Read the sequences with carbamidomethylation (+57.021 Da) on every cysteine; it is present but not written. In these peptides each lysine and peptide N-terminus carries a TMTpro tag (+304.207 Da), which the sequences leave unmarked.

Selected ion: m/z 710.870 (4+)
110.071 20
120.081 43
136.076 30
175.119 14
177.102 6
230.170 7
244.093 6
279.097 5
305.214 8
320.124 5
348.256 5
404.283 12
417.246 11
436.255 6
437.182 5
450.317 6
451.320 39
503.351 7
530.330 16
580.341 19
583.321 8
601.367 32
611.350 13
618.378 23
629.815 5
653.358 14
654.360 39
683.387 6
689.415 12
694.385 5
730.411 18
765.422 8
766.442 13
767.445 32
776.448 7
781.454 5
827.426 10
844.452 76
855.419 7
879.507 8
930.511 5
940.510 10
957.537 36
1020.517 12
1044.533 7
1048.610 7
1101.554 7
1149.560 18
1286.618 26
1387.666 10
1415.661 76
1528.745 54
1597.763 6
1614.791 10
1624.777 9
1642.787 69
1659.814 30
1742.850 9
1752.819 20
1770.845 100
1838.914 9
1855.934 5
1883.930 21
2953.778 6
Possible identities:
1. VVDASEDEHELNQLLNEALLER (very high, 99%)
Formula: C115[13C]7H199N31[15N]2O44 | Calculated mass: 2839.4524 Da | Matched intensity: 63% | Bond coverage: 19 of 21 | From protein: Adenylate cyclase type 3 (Adcy3, P21932) | Protein's organism: Rattus norvegicus | Observed mass: 2839.451 Da
Fragment annotation:
110.071 20 Imm-H
120.081 43 ?
136.076 30 ?
175.119 14 y1
177.102 6 ?
230.170 7 ?
244.093 6 int. NE
279.097 5 ?
305.214 8 whole tag
320.124 5 ?
348.256 5 ?
404.283 12 b1
417.246 11 y3
436.255 6 ?
437.182 5 ?
450.317 6 ?
451.320 39 ?
503.351 7 b2
530.330 16 y4
580.341 19 ?
583.321 8 ?
601.367 32 y5
611.350 13 ?
618.378 23 b3
629.815 5 ?
653.358 14 ?
654.360 39 ?
683.387 6 ?
689.415 12 b4
694.385 5 ?
730.411 18 y6
765.422 8 ?
766.442 13 ?
767.445 32 ?
776.448 7 b5
781.454 5 ?
827.426 10 y7-NH3
844.452 76 y7
855.419 7 ?
879.507 8 ?
930.511 5 ?
940.510 10 y8-NH3
957.537 36 y8
1020.517 12 b7
1044.533 7 ?
1048.610 7 ?
1101.554 7 ?
1149.560 18 b8
1286.618 26 b9
1387.666 10 a10
1415.661 76 b10
1528.745 54 b11
1597.763 6 ?
1614.791 10 a12
1624.777 9 b12-H2O
1642.787 69 b12
1659.814 30 ?
1742.850 9 a13
1752.819 20 ?
1770.845 100 b13
1838.914 9 ?
1855.934 5 a14
1883.930 21 b14
2953.778 6 ?

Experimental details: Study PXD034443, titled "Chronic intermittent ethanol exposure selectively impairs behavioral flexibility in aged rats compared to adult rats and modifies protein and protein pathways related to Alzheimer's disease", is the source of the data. The sample derives from Rattus norvegicus. Recorded for this sample: material: hippocampus; time: aged (70 weeks old at start); tmt mix: ethanol gavage and water gavage rats; fraction: 13. Protease: trypsin. The instrument used was Q Exactive HF.